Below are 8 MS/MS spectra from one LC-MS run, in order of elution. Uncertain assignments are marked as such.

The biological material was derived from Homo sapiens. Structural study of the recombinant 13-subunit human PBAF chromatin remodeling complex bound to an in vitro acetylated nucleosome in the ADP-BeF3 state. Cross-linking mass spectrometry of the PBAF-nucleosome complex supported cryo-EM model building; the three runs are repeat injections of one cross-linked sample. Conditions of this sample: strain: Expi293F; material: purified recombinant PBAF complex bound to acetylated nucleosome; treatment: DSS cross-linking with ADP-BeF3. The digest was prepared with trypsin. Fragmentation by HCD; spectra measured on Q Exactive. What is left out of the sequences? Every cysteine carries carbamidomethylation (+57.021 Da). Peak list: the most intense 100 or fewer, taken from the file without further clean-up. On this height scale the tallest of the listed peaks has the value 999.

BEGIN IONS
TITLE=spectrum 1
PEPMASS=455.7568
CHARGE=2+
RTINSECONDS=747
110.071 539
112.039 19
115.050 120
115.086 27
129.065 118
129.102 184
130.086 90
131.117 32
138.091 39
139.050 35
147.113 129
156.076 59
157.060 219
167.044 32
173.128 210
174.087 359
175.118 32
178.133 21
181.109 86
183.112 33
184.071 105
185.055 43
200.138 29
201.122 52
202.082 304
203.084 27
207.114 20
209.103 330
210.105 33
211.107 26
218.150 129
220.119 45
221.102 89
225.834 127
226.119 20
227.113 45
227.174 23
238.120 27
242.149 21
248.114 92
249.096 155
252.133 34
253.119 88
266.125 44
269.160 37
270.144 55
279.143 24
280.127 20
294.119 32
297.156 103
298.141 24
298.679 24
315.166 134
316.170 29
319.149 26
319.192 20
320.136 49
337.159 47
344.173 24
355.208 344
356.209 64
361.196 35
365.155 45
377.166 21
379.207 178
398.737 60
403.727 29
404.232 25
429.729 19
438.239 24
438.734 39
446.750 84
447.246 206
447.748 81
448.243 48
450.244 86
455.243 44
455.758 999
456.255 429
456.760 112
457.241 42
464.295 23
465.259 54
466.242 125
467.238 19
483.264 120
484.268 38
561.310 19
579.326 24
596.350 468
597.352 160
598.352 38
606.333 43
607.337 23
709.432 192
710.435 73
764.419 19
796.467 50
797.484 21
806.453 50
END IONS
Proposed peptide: NSILQHAK
How sure: secure
Lower-ranked matches: none in contention
Formula: C39H67N13O12; Precursor neutral mass: 909.499 Da; Order not shown by the fragments: none
Fragment assignments: [(455.758, "p²⁺"), (110.071, "imm H"), (596.350, "y5"), (456.255, "p²⁺ 13C"), (174.087, "a2"), (355.208, "y3"), (209.103, "HA internal"), (202.082, "b2"), (447.246, "p-NH3²⁺"), (709.432, "y6"), (129.102, "y1-H2O"), (379.207, "LQH internal"), (597.352, "y5 13C"), (315.166, "b3"), (147.113, "y1"), (218.150, "y2"), (466.242, "y4-NH3"), (483.264, "y4"), (456.760, "p²⁺ 13C2"), (184.071, "b2-H2O"), (297.156, "b3-H2O"), (130.086, "y1-NH3"), (181.109, "HA-CO internal"), (450.244, "LQHA internal"), (446.750, "p-H2O²⁺"), (447.748, "p-NH3²⁺ 13C"), (710.435, "y6 13C"), (356.209, "y3 13C"), (398.737, "y7²⁺"), (465.259, "y4-H2O"), (201.122, "y2-NH3"), (796.467, "y7"), (337.159, "QHA internal"), (266.125, "QH internal"), (185.055, "b2-NH3"), (484.268, "y4 13C"), (598.352, "y5 13C2"), (210.105, "HA internal 13C"), (316.170, "b3 13C"), (200.138, "y2-H2O"), (203.084, "b2 13C"), (298.679, "y5²⁺"), (579.326, "y5-NH3"), (298.141, "b3-NH3"), (227.174, "IL internal"), (242.149, "LQ internal")]

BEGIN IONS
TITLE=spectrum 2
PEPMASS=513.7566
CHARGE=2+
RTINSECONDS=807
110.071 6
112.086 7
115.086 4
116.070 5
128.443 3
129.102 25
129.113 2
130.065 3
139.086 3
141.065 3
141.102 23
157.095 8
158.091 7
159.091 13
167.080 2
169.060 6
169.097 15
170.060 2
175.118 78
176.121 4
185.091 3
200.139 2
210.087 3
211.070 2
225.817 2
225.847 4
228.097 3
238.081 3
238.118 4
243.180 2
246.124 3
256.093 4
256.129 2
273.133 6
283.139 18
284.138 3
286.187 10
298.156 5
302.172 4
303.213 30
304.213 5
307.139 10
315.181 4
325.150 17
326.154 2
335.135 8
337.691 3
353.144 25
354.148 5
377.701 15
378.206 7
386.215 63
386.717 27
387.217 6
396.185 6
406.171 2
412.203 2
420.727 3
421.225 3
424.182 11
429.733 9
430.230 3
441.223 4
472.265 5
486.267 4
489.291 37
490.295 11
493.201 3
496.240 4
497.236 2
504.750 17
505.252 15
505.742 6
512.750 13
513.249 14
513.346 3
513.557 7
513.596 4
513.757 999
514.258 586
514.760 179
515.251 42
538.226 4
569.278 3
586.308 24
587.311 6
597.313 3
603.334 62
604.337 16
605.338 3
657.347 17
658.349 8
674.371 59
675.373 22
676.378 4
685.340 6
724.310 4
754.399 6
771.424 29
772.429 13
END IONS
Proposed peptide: [Glu->pyro-Glu]-EGSPANWKR
How sure: favoured
Lower-ranked matches: none in contention
Precursor neutral mass: 1025.499 Da
Fragment assignments: [(513.757, "p²⁺"), (514.258, "p²⁺ 13C"), (514.760, "p²⁺ 13C2"), (175.118, "y1"), (386.215, "y6²⁺"), (603.334, "y4"), (674.371, "y5"), (489.291, "y3"), (303.213, "y2"), (771.424, "y6"), (386.717, "y6²⁺ 13C"), (353.144, "b4"), (586.308, "y4-NH3"), (141.102, "PA-CO internal"), (675.373, "y5 13C"), (283.139, "PAN internal"), (325.150, "a4"), (504.750, "p-H2O²⁺"), (657.347, "y5-NH3"), (604.337, "y4 13C"), (377.701, "y6-NH3²⁺"), (505.252, "p-H2O²⁺ 13C"), (169.097, "PA internal"), (159.091, "imm W"), (772.429, "y6 13C"), (424.182, "b5"), (490.295, "y3 13C"), (286.187, "y2-NH3"), (429.733, "y7²⁺"), (335.135, "b4-H2O"), (658.349, "y5-NH3 13C"), (157.095, "SP-CO internal"), (158.091, "y1-NH3"), (378.206, "y6-NH3²⁺ 13C"), (112.086, "imm R-NH3"), (754.399, "y6-NH3"), (169.060, "b2"), (396.185, "a5"), (387.217, "y6²⁺ 13C2"), (587.311, "y4-NH3 13C"), (304.213, "y2 13C"), (354.148, "b4 13C"), (472.265, "y3-NH3"), (538.226, "b6"), (176.121, "y1 13C"), (256.093, "b3"), (315.181, "WK internal"), (238.118, "SPA-H2O internal"), (676.378, "y5 13C2"), (724.310, "b7"), (302.172, "y4²⁺"), (141.065, "a2"), (228.097, "a3"), (185.091, "SP internal"), (605.338, "y4 13C2"), (430.230, "y7²⁺ 13C"), (337.691, "y5²⁺"), (421.225, "y7-H2O²⁺ 13C"), (420.727, "y7-H2O²⁺"), (597.313, "PANWK internal"), (238.081, "b3-H2O"), (167.080, "SP-H2O internal"), (326.154, "a4 13C"), (406.171, "b5-H2O"), (129.113, "imm R"), (256.129, "SPA internal")]

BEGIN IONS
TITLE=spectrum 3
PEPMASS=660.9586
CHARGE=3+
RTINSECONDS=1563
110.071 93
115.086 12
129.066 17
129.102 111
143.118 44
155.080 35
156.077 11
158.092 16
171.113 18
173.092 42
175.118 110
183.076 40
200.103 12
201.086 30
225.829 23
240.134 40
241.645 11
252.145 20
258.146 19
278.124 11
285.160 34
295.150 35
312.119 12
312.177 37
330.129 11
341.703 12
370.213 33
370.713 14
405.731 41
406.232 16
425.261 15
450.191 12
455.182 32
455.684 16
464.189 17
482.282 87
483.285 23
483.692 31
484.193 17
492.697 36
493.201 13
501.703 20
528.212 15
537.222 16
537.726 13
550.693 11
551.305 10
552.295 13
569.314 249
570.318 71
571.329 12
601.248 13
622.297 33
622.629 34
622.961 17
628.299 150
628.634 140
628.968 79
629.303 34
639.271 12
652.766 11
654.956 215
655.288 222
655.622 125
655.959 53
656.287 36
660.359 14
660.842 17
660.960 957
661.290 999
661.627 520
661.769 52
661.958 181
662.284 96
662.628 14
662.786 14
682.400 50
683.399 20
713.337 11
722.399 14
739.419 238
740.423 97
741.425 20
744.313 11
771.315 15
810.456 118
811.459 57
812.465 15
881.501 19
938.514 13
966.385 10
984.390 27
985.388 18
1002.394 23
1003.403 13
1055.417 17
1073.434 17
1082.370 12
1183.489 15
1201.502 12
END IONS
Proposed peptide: EAEKSEDS[Phospho]SGAAGLSGLHR
How sure: favoured
Lower-ranked matches: EAEKSEDSS[Phospho]GAAGLSGLHR (outside chance)
These differ only in where the modification sits.
Precursor neutral mass: 1979.854 Da
Fragment assignments for the leading candidate: [(661.290, "p³⁺ 13C"), (660.960, "p³⁺"), (661.627, "p³⁺ 13C2"), (569.314, "y5"), (739.419, "y7"), (655.288, "p-H2O³⁺ 13C"), (654.956, "p-H2O³⁺"), (661.958, "p³⁺ 13C3"), (628.299, "p-H3PO4³⁺"), (628.634, "p-H3PO4³⁺ 13C"), (655.622, "p-H2O³⁺ 13C2"), (810.456, "y8"), (175.118, "y1"), (740.423, "y7 13C"), (110.071, "imm H"), (482.282, "y4"), (628.968, "p-H3PO4³⁺ 13C2"), (570.318, "y5 13C"), (811.459, "y8 13C"), (655.959, "p-H2O³⁺ 13C3"), (682.400, "y6"), (143.118, "GL-CO internal"), (173.092, "a2"), (405.731, "y8²⁺"), (240.134, "EK-H2O internal"), (183.076, "b2-H2O"), (312.177, "y2"), (295.150, "y2-NH3"), (629.303, "p-H3PO4³⁺ 13C3"), (285.160, "y5²⁺"), (370.213, "y7²⁺"), (201.086, "b2"), (1002.394, "b10-H3PO4"), (483.285, "y4 13C"), (741.425, "y7 13C2"), (683.399, "y6 13C"), (501.703, "b10-H3PO4²⁺"), (881.501, "y9"), (258.146, "EK internal"), (171.113, "GL internal"), (129.066, "GA internal"), (1073.434, "b11-H3PO4"), (537.222, "b11-H3PO4²⁺"), (158.092, "y1-NH3"), (406.232, "y8²⁺ 13C"), (812.465, "y8 13C2"), (771.315, "b7-H2O"), (425.261, "y3"), (722.399, "y7-NH3"), (370.713, "y7²⁺ 13C"), (938.514, "y10"), (601.248, "b13-H3PO4²⁺"), (537.726, "b11-H3PO4²⁺ 13C"), (1003.403, "b10-H3PO4 13C"), (1201.502, "b13-H3PO4"), (200.103, "GAA internal"), (1082.370, "b10-H2O"), (341.703, "y6²⁺"), (312.119, "b3-H2O"), (241.645, "y4²⁺"), (550.693, "b10²⁺"), (713.337, "y15-H3PO4²⁺"), (330.129, "b3"), (551.305, "y5-H2O")]

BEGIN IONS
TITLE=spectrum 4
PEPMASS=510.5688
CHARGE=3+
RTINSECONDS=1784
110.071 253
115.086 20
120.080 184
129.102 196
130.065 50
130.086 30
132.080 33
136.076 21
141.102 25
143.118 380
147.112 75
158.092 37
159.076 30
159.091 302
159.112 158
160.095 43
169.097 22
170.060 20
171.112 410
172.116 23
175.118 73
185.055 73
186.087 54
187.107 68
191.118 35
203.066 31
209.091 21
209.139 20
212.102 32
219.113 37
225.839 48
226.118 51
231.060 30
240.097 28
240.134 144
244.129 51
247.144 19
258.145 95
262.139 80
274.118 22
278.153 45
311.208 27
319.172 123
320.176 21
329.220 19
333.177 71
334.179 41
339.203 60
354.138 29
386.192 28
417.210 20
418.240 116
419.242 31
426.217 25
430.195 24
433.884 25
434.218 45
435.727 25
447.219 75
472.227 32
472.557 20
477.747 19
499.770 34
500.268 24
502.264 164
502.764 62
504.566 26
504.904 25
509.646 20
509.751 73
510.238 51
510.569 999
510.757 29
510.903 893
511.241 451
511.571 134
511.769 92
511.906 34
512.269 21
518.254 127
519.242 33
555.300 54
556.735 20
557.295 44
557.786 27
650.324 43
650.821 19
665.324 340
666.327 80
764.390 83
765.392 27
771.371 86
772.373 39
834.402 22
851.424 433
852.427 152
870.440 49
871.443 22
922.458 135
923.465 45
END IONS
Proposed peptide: DDWN[Deamidated]KVSEHVGSR
How sure: secure
Lower-ranked matches: none in contention
Formula: C64H96N20O24; Precursor neutral mass: 1528.685 Da; Order not shown by the fragments: W3-N4, S7-E8, G11-S12
Fragment assignments: [(510.569, "p³⁺"), (510.903, "p³⁺ 13C"), (511.241, "p³⁺ 13C2"), (159.091, "imm W"), (110.071, "imm H"), (511.571, "p³⁺ 13C3"), (319.172, "y3"), (418.240, "y4"), (771.371, "y7"), (175.118, "y1"), (555.300, "y5"), (244.129, "VGS internal"), (226.118, "VGS-H2O internal"), (870.440, "y8"), (278.153, "y5²⁺"), (650.324, "y11²⁺"), (160.095, "imm W 13C"), (772.373, "y7 13C"), (158.092, "y1-NH3"), (499.770, "y9²⁺"), (472.227, "y12³⁺"), (419.242, "y4 13C"), (203.066, "a2"), (231.060, "b2"), (354.138, "SEH internal"), (386.192, "y7²⁺"), (504.566, "p-H2O³⁺"), (433.884, "y11³⁺"), (435.727, "y8²⁺"), (504.904, "p-H2O³⁺ 13C"), (500.268, "y9²⁺ 13C"), (871.443, "y8 13C"), (320.176, "y3 13C"), (472.557, "y12³⁺ 13C"), (556.735, "b9²⁺"), (650.821, "y11²⁺ 13C")]

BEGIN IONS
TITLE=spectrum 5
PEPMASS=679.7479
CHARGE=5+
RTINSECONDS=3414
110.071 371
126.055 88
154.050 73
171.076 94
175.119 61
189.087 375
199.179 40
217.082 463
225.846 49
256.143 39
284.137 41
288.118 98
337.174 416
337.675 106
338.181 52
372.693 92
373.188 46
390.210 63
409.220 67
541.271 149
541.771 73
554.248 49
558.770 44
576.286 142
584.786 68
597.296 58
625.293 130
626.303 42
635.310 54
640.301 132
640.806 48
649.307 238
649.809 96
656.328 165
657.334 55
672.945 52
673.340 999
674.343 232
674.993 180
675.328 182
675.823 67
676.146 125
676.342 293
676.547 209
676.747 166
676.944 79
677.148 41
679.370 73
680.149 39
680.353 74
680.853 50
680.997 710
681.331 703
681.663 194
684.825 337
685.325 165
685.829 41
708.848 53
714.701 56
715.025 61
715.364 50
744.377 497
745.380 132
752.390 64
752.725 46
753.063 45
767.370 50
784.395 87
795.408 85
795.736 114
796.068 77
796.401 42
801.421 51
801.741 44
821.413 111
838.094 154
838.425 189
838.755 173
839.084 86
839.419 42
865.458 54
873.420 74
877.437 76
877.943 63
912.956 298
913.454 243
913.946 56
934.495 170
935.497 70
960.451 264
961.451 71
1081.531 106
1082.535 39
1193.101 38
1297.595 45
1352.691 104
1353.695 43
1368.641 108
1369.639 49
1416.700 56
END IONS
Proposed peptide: LIEHPSSSHQMLSEIRPQAIEQVQTQTHVA
How sure: probable
Lower-ranked matches: none in contention
Formula: C145H236N44O48S; Precursor neutral mass: 3393.703 Da; Order not shown by the fragments: L1-Q10, M11-A19, T25-A30
Fragment assignments: [(110.071, "imm H"), (676.342, "p-NH3⁵⁺"), (676.547, "p-NH3⁵⁺ 13C"), (838.425, "b22³⁺ 13C"), (838.755, "b22³⁺ 13C2"), (676.747, "p-NH3⁵⁺ 13C2"), (656.328, "y6"), (838.094, "b22³⁺"), (676.146, "p-H2O⁵⁺"), (795.736, "b21³⁺ 13C"), (784.395, "y7"), (839.084, "b22³⁺ 13C3"), (795.408, "b21³⁺"), (676.944, "p-NH3⁵⁺ 13C3"), (796.068, "b21³⁺ 13C2"), (409.220, "y4-H2O"), (752.390, "b20³⁺"), (714.701, "b19³⁺"), (657.334, "y6 13C"), (865.458, "y8-H2O"), (767.370, "y7-NH3"), (752.725, "b20³⁺ 13C"), (753.063, "b20³⁺ 13C2"), (558.770, "b10²⁺"), (796.401, "b21³⁺ 13C3"), (199.179, "a2")]

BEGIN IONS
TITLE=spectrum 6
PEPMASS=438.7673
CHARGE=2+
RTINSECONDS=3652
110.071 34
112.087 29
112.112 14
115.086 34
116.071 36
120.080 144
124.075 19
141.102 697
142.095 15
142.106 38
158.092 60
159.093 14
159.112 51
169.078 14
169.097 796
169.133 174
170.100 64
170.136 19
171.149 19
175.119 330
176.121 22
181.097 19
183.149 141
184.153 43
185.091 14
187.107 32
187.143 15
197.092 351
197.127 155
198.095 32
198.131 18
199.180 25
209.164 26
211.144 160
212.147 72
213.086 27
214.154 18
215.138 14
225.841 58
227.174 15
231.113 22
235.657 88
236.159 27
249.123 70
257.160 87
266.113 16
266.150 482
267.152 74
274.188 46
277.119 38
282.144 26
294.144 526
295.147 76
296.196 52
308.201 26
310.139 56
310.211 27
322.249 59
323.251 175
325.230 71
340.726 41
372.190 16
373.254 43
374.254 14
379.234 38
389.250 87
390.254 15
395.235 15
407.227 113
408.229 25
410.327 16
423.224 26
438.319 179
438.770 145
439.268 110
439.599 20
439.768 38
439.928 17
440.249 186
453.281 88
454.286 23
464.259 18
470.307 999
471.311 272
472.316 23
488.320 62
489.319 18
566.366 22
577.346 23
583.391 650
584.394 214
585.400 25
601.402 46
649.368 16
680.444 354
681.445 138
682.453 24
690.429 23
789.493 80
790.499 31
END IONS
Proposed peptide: D[Dehydrated]VPLPVVR
How sure: probable
Lower-ranked matches: none in contention
Formula: C41H69N11O10; Precursor neutral mass: 875.520 Da; Order not shown by the fragments: D1-V2
Fragment assignments: [(470.307, "y4"), (169.097, "a2"), (583.391, "y5"), (294.144, "b3"), (266.150, "a3"), (680.444, "y6"), (197.092, "b2"), (175.119, "y1"), (471.311, "y4 13C"), (584.394, "y5 13C"), (169.133, "VP-CO internal"), (211.144, "PL internal"), (197.127, "VP internal"), (438.770, "p²⁺"), (183.149, "PL-CO internal"), (681.445, "y6 13C"), (407.227, "b4"), (439.268, "p²⁺ 13C"), (235.657, "y4²⁺"), (453.281, "y4-NH3"), (257.160, "y2-NH3"), (295.147, "b3 13C"), (267.152, "a3 13C"), (170.100, "a2 13C"), (158.092, "y1-NH3"), (296.196, "PVV internal"), (274.188, "y2"), (184.153, "PL-CO internal 13C"), (373.254, "y3"), (340.726, "y6²⁺"), (379.234, "a4"), (439.768, "p²⁺ 13C2"), (198.095, "b2 13C"), (112.087, "imm R-NH3"), (236.159, "y4²⁺ 13C"), (310.211, "VPL internal"), (585.400, "y5 13C2"), (408.229, "b4 13C"), (682.453, "y6 13C2"), (454.286, "y4-NH3 13C"), (472.316, "y4 13C2"), (176.121, "y1 13C"), (566.366, "y5-NH3"), (170.136, "VP-CO internal 13C"), (198.131, "VP internal 13C"), (374.254, "y3 13C")]

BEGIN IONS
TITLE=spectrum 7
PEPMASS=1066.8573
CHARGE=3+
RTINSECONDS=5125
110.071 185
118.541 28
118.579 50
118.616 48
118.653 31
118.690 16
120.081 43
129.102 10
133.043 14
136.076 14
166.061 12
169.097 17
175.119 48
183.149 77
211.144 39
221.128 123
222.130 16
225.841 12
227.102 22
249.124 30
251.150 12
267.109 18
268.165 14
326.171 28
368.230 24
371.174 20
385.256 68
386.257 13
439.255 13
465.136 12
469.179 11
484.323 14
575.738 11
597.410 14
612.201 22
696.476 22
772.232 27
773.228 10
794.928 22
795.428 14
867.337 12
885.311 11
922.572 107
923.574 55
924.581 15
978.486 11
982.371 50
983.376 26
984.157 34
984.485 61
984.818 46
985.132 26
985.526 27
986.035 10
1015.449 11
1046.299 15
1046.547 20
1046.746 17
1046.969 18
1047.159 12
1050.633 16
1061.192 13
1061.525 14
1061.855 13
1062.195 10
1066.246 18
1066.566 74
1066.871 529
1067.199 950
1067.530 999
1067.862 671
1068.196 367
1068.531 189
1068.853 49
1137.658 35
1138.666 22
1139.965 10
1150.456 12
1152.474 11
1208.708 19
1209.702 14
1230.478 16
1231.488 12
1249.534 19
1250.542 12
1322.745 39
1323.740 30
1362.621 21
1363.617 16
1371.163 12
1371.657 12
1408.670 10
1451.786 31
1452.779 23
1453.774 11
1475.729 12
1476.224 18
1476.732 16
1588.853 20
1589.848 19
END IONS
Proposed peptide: TFPLCFDDHD[Dehydrated]PAVIHENASQPEVLVPIR
How sure: uncertain
Lower-ranked matches: TFPLCFD[Dehydrated]DHDPAVIHENASQPEVLVPIR (outside chance); TFPLCFDD[Dehydrated]HDPAVIHENASQPEVLVPIR (outside chance)
These differ only in where the modification sits.
Precursor neutral mass: 3197.550 Da
Fragment assignments for the leading candidate: [(110.071, "imm H"), (221.128, "a2"), (922.572, "y8"), (183.149, "PL-CO internal"), (385.256, "y3"), (984.485, "y26³⁺ 13C"), (923.574, "y8 13C"), (175.119, "y1"), (984.818, "y26³⁺ 13C2"), (120.081, "imm F"), (211.144, "PL internal"), (1322.745, "y12"), (1137.658, "y10"), (984.157, "y26³⁺"), (1451.786, "y13"), (249.124, "b2"), (1323.740, "y12 13C"), (326.171, "PEV internal"), (368.230, "y3-NH3"), (1452.779, "y13 13C"), (227.102, "PE internal"), (696.476, "y6"), (1138.666, "y10 13C"), (794.928, "y14²⁺"), (1588.853, "y14"), (371.174, "PLC internal"), (1589.848, "y14 13C"), (1208.708, "y11"), (1476.224, "y26²⁺ 13C"), (267.109, "HE internal"), (169.097, "PA internal"), (1050.633, "y9"), (1476.732, "y26²⁺ 13C2"), (222.130, "a2 13C"), (1230.478, "b10"), (924.581, "y8 13C2"), (1209.702, "y11 13C"), (268.165, "PAV internal"), (597.410, "y5"), (795.428, "y14²⁺ 13C"), (484.323, "y4"), (133.043, "imm C(cam)"), (439.255, "PEVL internal"), (386.257, "y3 13C"), (251.150, "IH internal"), (1231.488, "b10 13C"), (465.136, "DDHD[Dehydrated] internal"), (1475.729, "y26²⁺"), (1453.774, "y13 13C2")]

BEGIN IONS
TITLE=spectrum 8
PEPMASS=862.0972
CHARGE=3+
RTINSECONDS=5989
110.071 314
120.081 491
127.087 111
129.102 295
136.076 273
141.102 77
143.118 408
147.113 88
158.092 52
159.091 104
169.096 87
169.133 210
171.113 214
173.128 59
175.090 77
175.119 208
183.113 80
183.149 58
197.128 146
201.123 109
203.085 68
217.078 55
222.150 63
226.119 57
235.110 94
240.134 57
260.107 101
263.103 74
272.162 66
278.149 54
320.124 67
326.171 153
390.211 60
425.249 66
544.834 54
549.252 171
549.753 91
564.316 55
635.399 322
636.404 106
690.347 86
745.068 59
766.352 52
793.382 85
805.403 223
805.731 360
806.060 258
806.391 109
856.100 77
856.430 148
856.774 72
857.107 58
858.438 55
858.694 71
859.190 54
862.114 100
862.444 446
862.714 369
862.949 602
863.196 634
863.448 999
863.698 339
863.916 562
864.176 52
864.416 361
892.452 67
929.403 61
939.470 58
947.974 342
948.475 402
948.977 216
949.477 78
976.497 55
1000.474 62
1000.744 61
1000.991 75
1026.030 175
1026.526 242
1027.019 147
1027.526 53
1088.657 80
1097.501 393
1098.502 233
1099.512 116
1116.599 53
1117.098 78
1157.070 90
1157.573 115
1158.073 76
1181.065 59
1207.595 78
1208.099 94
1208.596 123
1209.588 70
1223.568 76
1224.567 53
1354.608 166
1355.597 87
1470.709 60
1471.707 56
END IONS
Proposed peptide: AVTN[Deamidated]FGVPVEVFDSEEAEIFQKK
How sure: favoured
Lower-ranked matches: none in contention
Precursor neutral mass: 2583.270 Da
Fragment assignments: [(120.081, "imm F"), (143.118, "a2"), (948.475, "y16²⁺ 13C"), (805.731, "y21³⁺ 13C"), (947.974, "y16²⁺"), (129.102, "y1-H2O"), (806.060, "y21³⁺ 13C2"), (1026.526, "y18²⁺ 13C"), (805.403, "y21³⁺"), (948.977, "y16²⁺ 13C2"), (171.113, "b2"), (1026.030, "y18²⁺"), (326.171, "PVE internal"), (856.430, "p-NH3³⁺"), (1027.019, "y18²⁺ 13C2"), (1208.596, "y21²⁺ 13C2"), (1157.573, "y20²⁺ 13C"), (806.391, "y21³⁺ 13C3"), (1208.099, "y21²⁺ 13C"), (1157.070, "y20²⁺"), (147.113, "y1"), (690.347, "b7"), (949.477, "y16²⁺ 13C3"), (1207.595, "y21²⁺"), (856.100, "p-H2O³⁺"), (1158.073, "y20²⁺ 13C2"), (320.124, "N[Deamidated]FG internal"), (272.162, "b3"), (1470.709, "y12"), (939.470, "y16-NH3²⁺"), (1471.707, "y12 13C"), (1027.526, "y18²⁺ 13C3")]